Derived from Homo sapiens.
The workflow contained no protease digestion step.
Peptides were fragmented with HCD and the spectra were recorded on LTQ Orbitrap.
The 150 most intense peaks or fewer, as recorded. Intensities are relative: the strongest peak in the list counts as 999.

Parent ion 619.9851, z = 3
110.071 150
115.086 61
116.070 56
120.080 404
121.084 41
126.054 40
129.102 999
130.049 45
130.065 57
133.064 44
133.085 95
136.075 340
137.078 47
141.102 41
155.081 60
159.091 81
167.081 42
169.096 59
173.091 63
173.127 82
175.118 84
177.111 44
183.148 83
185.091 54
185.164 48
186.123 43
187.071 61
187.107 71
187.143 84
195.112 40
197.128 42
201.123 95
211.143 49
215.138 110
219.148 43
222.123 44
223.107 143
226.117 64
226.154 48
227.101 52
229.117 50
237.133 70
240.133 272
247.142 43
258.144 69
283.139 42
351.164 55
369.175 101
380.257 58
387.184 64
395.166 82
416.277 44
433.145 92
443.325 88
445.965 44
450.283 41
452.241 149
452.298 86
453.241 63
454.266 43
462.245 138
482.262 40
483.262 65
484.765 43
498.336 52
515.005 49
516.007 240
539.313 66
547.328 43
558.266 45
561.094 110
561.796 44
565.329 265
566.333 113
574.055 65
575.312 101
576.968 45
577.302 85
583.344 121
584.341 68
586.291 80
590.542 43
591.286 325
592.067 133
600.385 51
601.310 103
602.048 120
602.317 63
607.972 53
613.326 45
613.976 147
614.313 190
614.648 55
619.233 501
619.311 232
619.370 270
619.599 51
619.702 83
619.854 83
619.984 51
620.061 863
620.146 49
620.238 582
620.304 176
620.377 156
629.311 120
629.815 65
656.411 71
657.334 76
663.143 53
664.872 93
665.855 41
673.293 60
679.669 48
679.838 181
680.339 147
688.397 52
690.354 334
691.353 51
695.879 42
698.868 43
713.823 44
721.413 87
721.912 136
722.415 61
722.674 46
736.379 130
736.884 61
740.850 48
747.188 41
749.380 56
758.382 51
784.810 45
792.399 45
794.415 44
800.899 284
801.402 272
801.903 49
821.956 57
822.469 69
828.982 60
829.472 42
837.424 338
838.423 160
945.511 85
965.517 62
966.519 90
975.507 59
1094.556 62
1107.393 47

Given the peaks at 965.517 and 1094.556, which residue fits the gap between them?
The separation is 129.039, consistent with glutamate (E) at residue mass 129.043.

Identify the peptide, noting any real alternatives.
EKELTYEKFVEWTR
Confidence in the match: 99%

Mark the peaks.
[(175.118, "y1"), (462.245, "y3"), (591.286, "y4"), (690.354, "y5"), (837.424, "y6"), (965.517, "y7"), (483.262, "y7++"), (1094.556, "y8"), (629.311, "y9++"), (679.838, "y10++"), (736.379, "y11++"), (800.899, "y12++"), (576.968, "y13+++"), (258.144, "b2"), (387.184, "b3"), (240.133, "b2-H2O"), (369.175, "b3-H2O"), (185.091, "b3-H2O++"), (482.262, "b4-H2O"), (613.976, "prec-H2O+++"), (619.984, "prec+++"), (120.080, "imm(F)"), (136.075, "imm(Y)"), (159.091, "imm(W)"), (121.084, "imm(F) 13C"), (137.078, "imm(Y) 13C"), (577.302, "y13+++ 13C"), (614.313, "prec-H2O+++ 13C"), (614.648, "prec-H2O+++ 13C2"), (629.815, "y9++ 13C"), (680.339, "y10++ 13C"), (691.353, "y5 13C"), (736.884, "y11++ 13C"), (801.402, "y12++ 13C"), (801.903, "y12++ 13C2"), (838.423, "y6 13C")]